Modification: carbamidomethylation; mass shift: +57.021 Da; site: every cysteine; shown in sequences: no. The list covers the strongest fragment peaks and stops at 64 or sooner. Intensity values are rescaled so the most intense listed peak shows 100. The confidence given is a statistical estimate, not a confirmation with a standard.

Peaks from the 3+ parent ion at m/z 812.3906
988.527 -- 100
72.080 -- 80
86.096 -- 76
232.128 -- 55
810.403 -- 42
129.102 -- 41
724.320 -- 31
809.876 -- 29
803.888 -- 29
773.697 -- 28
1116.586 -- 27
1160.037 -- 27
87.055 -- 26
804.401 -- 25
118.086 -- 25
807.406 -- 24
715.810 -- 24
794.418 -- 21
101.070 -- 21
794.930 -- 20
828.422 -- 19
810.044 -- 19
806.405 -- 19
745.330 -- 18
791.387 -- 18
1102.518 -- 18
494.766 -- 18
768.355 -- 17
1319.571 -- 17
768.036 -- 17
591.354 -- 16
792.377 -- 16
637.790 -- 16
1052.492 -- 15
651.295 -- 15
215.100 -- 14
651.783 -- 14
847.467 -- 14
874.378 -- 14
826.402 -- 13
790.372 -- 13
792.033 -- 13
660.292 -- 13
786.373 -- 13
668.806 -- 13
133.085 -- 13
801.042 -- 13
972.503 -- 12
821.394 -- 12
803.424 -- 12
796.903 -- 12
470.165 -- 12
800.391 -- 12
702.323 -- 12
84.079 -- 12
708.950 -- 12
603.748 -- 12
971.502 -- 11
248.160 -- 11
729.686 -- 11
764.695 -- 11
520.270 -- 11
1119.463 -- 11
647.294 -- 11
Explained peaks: 72.080 -> Imm-V, 84.079 -> Imm-K-NH3, 86.096 -> Imm-L/I, 87.055 -> Imm-N, 101.070 -> Imm-Q, 118.086 -> y1, 215.100 -> y2-NH3, 232.128 -> y2, 494.766 -> y9++, 603.748 -> b11++, 651.783 -> b12-NH3++, 660.292 -> b12++, 715.810 -> b13-NH3++, 724.320 -> b13++, 745.330 -> b7, 874.378 -> b8, 971.502 -> y9-NH3, 972.503 -> y9-NH3 M+1, 988.527 -> y9, 1102.518 -> b20++, 1116.586 -> y10, 1119.463 -> b10, 1319.571 -> b12
Best match: AEKGPMMEMNSIQPVKETTTNV 0.90
Molecular formula: C101H171N27O36S3; Mass error: -1.7 ppm; Explained intensity: 48%; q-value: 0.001; Neutral mass: 2434.150 Da; Order not shown by the fragments: A1-M7, M9-N10, P14-T20

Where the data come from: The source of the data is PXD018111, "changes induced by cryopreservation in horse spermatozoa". Species: Equus caballus. The sample: material: spermatozoa; method: UHPLC-Q-TOF MS/MS, positive mode. Cleaved with trypsin. The fragmentation method was CID.